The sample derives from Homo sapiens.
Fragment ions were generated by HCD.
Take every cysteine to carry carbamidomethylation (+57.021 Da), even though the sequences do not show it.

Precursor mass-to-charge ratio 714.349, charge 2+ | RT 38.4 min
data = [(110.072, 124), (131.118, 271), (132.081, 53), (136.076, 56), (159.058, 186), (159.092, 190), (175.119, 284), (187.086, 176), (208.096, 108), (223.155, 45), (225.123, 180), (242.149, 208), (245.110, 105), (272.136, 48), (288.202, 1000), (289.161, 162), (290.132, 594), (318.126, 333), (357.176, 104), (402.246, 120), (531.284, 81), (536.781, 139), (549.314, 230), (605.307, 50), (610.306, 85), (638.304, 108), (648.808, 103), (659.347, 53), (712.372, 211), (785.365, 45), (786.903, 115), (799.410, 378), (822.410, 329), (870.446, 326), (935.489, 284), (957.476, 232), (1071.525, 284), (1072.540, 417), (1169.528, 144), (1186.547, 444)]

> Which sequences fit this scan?
LQDNSASYFLNR
Certainty: 99%
Alternative assignments: none close

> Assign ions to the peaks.
y1: 175.119
y2: 289.161
y3: 402.246
y4: 549.314
y5: 712.372
y6: 799.410
y7: 870.446
y8: 957.476
y9: 1071.525
y10: 1186.547
b2: 242.149
b3: 357.176
y2-NH3: 272.136
y10-NH3: 1169.528
b2-NH3: 225.123
imm(Y): 136.076